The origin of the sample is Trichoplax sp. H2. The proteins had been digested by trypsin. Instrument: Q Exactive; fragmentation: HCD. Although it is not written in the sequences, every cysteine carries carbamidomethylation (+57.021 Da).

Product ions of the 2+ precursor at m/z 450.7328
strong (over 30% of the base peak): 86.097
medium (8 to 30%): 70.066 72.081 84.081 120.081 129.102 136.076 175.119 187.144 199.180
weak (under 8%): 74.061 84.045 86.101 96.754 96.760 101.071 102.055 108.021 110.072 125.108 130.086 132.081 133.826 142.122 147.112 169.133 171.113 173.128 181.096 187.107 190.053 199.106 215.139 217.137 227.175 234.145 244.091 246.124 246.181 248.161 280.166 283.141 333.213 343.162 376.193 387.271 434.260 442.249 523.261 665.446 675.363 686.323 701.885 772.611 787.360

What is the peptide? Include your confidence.
LTYFNSR - near certain

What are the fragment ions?
imm(T): 74.061
imm(L/I): 86.097
imm(F): 120.081
imm(Y): 136.076
y1: 175.119
a2: 187.144
b2: 215.139
y3: 376.193
y4: 523.261
y5: 686.323

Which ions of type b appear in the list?
b2.